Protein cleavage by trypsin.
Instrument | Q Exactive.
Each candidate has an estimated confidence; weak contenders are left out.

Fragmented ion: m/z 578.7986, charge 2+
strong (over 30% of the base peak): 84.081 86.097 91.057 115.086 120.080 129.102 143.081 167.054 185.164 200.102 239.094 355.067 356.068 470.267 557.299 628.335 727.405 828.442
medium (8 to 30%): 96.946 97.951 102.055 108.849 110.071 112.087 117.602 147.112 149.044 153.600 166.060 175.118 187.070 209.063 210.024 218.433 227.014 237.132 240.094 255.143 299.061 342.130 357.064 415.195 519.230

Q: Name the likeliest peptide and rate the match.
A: AAGETVASPTPR (0.99)

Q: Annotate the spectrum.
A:
Imm-E	102.055
Imm-R-NH3	112.087
a2	115.086
b2	143.081
y1	175.118
b3	200.102
y2-NH3	255.143
y4	470.267
y5	557.299
y6	628.335
y7	727.405
y8	828.442

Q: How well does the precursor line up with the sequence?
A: The theoretical value, m/z 578.8015, yields a relative error of -5.0 ppm.

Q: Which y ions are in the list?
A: y1, y4, y5, y6, y7 and y8.

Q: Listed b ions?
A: b2 and b3.

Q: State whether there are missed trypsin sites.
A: It has none.